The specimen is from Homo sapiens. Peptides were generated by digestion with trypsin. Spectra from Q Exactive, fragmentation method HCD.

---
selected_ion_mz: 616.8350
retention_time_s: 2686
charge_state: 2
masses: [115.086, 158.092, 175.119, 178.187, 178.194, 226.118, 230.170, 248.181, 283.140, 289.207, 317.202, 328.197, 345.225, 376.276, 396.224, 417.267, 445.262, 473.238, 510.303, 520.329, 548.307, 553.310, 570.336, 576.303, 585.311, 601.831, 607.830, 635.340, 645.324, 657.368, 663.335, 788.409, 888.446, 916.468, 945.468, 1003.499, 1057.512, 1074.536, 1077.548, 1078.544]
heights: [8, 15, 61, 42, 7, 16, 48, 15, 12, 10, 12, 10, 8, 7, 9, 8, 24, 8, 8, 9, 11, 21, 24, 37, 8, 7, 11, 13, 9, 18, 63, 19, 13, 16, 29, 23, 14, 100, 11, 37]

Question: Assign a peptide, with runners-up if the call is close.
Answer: [TMT6plex]-SQMSPQGLR - 0.99

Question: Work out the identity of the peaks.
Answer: 158.092 -> y1-17, 175.119 -> y1, 226.118 -> int(PQ), 230.170 -> intact tag, 283.140 -> int(PQG), 289.207 -> a1, 317.202 -> b1, 328.197 -> y3-17, 345.225 -> y3, 396.224 -> int(PQGL), 417.267 -> a2, 445.262 -> b2, 548.307 -> a3, 553.310 -> y5-17, 570.336 -> y5, 576.303 -> b3, 607.830 -> parent-18(2+), 635.340 -> a4, 645.324 -> b4-18, 657.368 -> y6, 663.335 -> b4, 788.409 -> y7, 888.446 -> b6, 916.468 -> y8, 945.468 -> b7

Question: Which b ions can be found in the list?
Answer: b1, b2, b3, b4, b6 and b7.

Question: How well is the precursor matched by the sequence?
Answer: Expected m/z 616.8346; deviation +0.7 ppm.